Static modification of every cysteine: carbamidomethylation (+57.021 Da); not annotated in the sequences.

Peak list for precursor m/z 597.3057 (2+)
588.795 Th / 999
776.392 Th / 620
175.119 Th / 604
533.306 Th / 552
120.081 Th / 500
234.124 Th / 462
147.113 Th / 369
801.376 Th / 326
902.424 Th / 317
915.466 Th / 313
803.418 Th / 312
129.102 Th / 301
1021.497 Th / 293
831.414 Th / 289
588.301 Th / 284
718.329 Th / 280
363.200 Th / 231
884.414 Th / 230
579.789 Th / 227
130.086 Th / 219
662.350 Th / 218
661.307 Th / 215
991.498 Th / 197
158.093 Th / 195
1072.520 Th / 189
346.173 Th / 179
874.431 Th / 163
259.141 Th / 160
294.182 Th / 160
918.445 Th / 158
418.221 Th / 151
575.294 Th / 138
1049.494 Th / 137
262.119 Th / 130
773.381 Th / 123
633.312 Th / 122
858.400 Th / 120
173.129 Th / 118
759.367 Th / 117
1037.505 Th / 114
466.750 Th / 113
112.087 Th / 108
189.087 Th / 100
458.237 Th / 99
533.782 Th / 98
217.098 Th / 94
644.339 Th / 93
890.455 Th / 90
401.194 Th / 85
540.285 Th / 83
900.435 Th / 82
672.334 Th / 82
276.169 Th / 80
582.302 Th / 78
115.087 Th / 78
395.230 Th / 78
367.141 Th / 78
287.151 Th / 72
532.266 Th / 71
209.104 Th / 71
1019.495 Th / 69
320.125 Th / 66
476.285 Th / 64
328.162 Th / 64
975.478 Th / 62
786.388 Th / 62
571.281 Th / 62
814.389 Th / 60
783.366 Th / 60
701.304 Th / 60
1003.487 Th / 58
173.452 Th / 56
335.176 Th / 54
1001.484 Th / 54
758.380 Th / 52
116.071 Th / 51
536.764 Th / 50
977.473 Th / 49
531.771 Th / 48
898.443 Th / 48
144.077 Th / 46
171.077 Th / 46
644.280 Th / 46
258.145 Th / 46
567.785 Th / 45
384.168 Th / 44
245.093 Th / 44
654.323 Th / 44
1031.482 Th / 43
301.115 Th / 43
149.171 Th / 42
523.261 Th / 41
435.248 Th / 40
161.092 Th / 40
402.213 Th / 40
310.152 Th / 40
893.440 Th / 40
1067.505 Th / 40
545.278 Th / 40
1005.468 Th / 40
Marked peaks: precursor-NH3^2 (588.795) | y7 (776.392) | y1 (175.119) | y5 (533.306) | imm(F) (120.081) | a2 (234.124) | y8-NH3 (915.466) | a7 (803.418) | b7 (831.414) | precursor-H2O^2 (588.301) | b6 (718.329) | y3 (363.200) | y6 (662.350) | b5 (661.307) | a9 (991.498) | y1-NH3 (158.093) | y3-NH3 (346.173) | y2-NH3 (259.141) | b8 (918.445) | b3 (418.221) | b2 (262.119) | a5 (633.312) | y7-NH3 (759.367) | y8^2 (466.750) | imm(R-NH3) (112.087) | int ST (189.087) | y8-NH3^2 (458.237) | y6-H2O (644.339) | a8 (890.455) | b3-NH3 (401.194) | y9^2 (540.285) | b8-H2O (900.435) | y2 (276.169) | b4 (532.266) | b9 (1019.495) | y4 (476.285) | b7-NH3 (814.389) | b6-NH3 (701.304) | b9-H2O (1001.484) | y7-H2O (758.380) | y9-NH3^2 (531.771) | int ST-H2O (171.077) | b5-NH3 (644.280) | int GIS (258.145) | b2-NH3 (245.093) | int NEG (301.115) | int ST-CO (161.092)
Ranked matches:
1. NFRNEGISTR [99%]
PTMs: none
Elemental formula: C49H80N18O17
Monoisotopic mass: 1192.5949 Da
Precursor mass error: +1.6 ppm
Protein's organism: Fusobacterium nucleatum
Residues the ladder does not order: none
Likely co-fragmented peptide: EGVRETETFK, 2+, precursor 598.30. Ions: y1 (147.113) | y2 (294.182) | y3 (395.230) | b6 (672.334) | b7 (801.376) | b8 (902.424) | b9 (1049.494)

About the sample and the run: The sample material stems from Fusobacterium nucleatum subsp. nucleatum ATCC 23726. The sample: strain: ATCC 23726; material: cells; genome: NZ_CP028109.1. Cleaved with trypsin. Instrument used: Orbitrap Fusion. Fragmentation used: HCD.